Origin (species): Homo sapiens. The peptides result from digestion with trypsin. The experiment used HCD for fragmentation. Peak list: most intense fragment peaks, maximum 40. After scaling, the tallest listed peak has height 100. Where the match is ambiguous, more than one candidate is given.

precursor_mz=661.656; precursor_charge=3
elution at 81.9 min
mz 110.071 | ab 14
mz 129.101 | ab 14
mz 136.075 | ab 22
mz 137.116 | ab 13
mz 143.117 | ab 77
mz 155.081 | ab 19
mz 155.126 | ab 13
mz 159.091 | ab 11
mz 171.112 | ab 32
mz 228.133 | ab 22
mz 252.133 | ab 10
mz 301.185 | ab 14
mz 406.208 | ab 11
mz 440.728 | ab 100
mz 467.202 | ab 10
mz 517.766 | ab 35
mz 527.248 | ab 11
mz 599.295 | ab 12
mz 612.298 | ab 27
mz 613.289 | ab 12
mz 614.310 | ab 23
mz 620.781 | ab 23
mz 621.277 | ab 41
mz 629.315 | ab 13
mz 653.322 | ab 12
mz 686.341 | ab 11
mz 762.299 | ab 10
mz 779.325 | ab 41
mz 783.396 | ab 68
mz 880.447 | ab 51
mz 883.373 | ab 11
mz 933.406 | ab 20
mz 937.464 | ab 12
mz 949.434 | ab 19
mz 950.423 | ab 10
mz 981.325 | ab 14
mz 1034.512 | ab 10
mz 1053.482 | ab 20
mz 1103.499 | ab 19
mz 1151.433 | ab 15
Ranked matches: {"GLPGPPGSN(+0.98)GNPGPPGPSGSPGK": "medium", "GLPGPPGSNGN(+0.98)PGPPGPSGSPGK": "very low"}
The doubt is over which residue is modified.
Protein: Collagen alpha-1(III) chain (COL3A1, P02461) | Protein positions: 879-901
Peak assignments under the best match:
301.185 y3
629.315 y7
686.341 y8
783.396 y9
880.447 y10
440.728 y10^2
937.464 y11
1034.512 y12
517.766 y12^2
171.112 b2
949.434 b11
1103.499 b13
129.101 y1-18
612.298 y7-17
143.117 a2
155.081 internal PG
252.133 internal PGP
406.208 internal PGPPG